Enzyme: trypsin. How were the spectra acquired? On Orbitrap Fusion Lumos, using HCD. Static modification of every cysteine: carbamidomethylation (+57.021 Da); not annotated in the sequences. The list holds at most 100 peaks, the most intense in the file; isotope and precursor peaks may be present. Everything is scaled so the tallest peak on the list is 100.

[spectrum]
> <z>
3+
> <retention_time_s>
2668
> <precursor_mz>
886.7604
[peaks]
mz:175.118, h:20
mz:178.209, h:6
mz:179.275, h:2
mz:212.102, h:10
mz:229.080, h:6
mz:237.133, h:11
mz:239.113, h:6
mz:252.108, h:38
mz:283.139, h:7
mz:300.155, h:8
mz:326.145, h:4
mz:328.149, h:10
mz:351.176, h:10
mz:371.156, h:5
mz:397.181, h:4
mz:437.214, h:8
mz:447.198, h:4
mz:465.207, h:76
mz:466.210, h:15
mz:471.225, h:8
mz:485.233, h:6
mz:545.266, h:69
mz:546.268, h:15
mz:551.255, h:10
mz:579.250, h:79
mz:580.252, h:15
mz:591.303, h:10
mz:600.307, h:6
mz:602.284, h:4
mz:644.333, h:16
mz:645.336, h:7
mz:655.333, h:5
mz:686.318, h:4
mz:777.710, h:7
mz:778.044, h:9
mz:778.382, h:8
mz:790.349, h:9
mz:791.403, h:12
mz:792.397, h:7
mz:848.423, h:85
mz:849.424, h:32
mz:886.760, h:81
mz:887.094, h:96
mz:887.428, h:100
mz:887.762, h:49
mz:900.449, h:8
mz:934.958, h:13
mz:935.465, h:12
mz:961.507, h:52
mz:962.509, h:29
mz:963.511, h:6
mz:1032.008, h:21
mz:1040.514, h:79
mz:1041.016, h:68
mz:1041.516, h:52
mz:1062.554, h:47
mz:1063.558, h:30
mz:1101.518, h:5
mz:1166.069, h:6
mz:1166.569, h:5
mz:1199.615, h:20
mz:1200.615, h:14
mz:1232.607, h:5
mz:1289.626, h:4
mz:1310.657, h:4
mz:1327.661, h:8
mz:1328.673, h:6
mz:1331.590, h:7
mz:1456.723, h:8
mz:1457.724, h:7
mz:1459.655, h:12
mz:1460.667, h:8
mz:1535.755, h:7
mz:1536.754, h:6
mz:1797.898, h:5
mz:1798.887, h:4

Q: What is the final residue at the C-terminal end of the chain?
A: Arginine, i.e. R.

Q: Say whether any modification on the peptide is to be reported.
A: Yes, as follows: acetylation on the N-terminus.

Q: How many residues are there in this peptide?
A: 24 residues in total.

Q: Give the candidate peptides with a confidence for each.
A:
#1 [Acetyl]-ADVHNPNAPMLEQHTIGFVPASDR [0.99]

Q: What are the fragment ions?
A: 175.118 [y1], 545.266 [y5], 644.333 [y6], 791.403 [y7], 848.423 [y8], 961.507 [y9], 1062.554 [y10], 1199.615 [y11], 600.307 [y11++], 1327.661 [y12], 1456.723 [y13], 1797.898 [y16], 934.958 [y17++], 1040.514 [y19++], 1166.069 [y21++], 777.710 [y21+++], 229.080 [b2], 328.149 [b3], 465.207 [b4], 579.250 [b5], 790.349 [b7], 1331.590 [b12], 1459.655 [b13], 591.303 [y11-H2O++], 1310.657 [y12-NH3], 655.333 [y12-H2O++], 1032.008 [y19-NH3++], 447.198 [b4-H2O], 300.155 [a3], 437.214 [a4], 551.255 [a5], 886.760 [p+++], 212.102 [int NP], 237.133 [int VH], 239.113 [int HT], 252.108 [int HN], 283.139 [int PNA], 326.145 [int NPN], 351.176 [int VHN], 371.156 [int PASD], 397.181 [int NPNA], 471.225 [int PMLE], 466.210 [b4 isotope], 546.268 [y5 isotope], 580.252 [b5 isotope], 645.336 [y6 isotope], 778.044 [y21+++ isotope], 778.382 [y21+++ 2nd isotope], 849.424 [y8 isotope], 887.094 [p+++ isotope], 887.428 [p+++ 2nd isotope], 887.762 [p+++ 3rd isotope], 935.465 [y17++ isotope], 962.509 [y9 isotope], 963.511 [y9 2nd isotope], 1041.016 [y19++ isotope], 1041.516 [y19++ 2nd isotope], 1063.558 [y10 isotope], 1166.569 [y21++ isotope], 1200.615 [y11 isotope], 1328.673 [y12 isotope], 1457.724 [y13 isotope], 1460.667 [b13 isotope], 1798.887 [y16 isotope]